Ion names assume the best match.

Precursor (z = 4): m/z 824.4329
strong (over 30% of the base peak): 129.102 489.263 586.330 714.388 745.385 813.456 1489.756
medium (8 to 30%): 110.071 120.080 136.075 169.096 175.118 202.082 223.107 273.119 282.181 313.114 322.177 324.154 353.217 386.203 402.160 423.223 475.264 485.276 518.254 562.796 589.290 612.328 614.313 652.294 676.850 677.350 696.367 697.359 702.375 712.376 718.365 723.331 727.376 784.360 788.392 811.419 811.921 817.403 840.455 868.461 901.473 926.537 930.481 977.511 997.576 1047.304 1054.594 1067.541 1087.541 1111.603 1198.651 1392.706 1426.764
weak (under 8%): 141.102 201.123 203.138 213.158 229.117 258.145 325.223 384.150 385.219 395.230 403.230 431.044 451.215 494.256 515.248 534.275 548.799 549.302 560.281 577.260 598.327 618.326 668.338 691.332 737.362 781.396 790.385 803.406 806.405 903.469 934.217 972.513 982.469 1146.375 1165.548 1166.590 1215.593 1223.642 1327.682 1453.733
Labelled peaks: 110.07 immonium H, 120.08 immonium F, 129.10 y(1)-H2O, 258.15 y(2)-NH3, 282.18 int. PAL, 324.15 int. PPE, 353.22 b(4)-NH3, 385.22 y(3)-H2O, 386.20 y(3)-NH3, 403.23 y(3), 423.22 int. PPEV, 485.28 b(5), 489.26 b(9)^2+, 518.25 y(4), 534.28 y(9)^2+, 560.28 int. PPEVH, 562.80 b(10)^2+, 589.29 y(5), 612.33 b(11)^2+, 668.34 b(12)-NH3^2+, 676.85 b(12)^2+, 677.35 b(12)^2+ isotope, 702.38 y(6), 718.37 b(13)-H2O^2+, 727.38 b(7), 745.39 y(13)^2+, 811.42 b(15)^2+, 811.92 b(15)^2+ isotope, 817.40 y(7), 840.46 b(8), 903.47 b(17)^2+, 930.48 y(8), 977.51 b(9), 1067.54 y(9), 1223.64 b(11), 1392.71 y(12), 1453.73 b(13), 1489.76 y(13)
Leading candidate: KLAGDQNLHFVETPALAPPEVHIDIADQQK, 0.99
Chemical formula: C147H232N40O46
Precursor error: -0.6 ppm
Intensity explained: 46%
Backbone bonds with an ion: 18 of 29
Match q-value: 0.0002
Order taken from the database: K1-D5, Q6-N7, P14-A15, L16-A17, P19-V21, Q28-K30

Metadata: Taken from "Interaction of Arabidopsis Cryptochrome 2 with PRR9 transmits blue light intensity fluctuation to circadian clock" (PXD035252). Source organism: Arabidopsis thaliana. Conditions of this sample: genotype: PRR9:PRR9-GFP transgenic; material: seedlings; treatment: blue light 40 µmol m-2 s-1; time: 5 h blue light from ZT0 (ZT5); medium: MS medium with 3% sucrose; extract: GFP-Trap immunoprecipitation of PRR9-GFP, on-bead trypsin digest. Digested with trypsin. Precursors were fragmented using HCD; instrument: Orbitrap Fusion Lumos.